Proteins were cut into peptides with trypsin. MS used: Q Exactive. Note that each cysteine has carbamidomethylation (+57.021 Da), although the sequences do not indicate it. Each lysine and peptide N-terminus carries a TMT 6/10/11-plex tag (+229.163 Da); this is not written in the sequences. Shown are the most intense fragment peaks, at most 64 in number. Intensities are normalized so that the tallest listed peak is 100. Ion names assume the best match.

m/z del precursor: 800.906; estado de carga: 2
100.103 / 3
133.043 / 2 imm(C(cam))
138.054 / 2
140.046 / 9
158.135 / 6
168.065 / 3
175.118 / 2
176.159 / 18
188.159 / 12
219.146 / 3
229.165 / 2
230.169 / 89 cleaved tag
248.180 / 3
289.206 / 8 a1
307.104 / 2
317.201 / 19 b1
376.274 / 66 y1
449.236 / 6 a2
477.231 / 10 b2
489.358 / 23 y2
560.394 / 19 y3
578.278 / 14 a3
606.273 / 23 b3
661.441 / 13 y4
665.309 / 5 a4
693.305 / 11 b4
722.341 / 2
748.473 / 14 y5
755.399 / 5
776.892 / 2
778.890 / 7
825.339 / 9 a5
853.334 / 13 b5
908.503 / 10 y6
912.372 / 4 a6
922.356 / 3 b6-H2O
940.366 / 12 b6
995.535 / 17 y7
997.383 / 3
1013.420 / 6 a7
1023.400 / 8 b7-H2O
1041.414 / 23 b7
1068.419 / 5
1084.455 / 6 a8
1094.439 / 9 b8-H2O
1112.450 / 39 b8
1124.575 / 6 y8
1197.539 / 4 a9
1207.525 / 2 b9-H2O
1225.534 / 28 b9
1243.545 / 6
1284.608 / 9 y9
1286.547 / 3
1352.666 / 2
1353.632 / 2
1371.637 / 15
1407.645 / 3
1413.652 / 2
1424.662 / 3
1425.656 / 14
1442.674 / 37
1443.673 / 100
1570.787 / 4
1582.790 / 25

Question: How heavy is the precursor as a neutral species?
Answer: (m/z − 1.00728) × 2 = 1599.797 Da.

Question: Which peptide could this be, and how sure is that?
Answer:
1. SCESCSTAIK: 0.99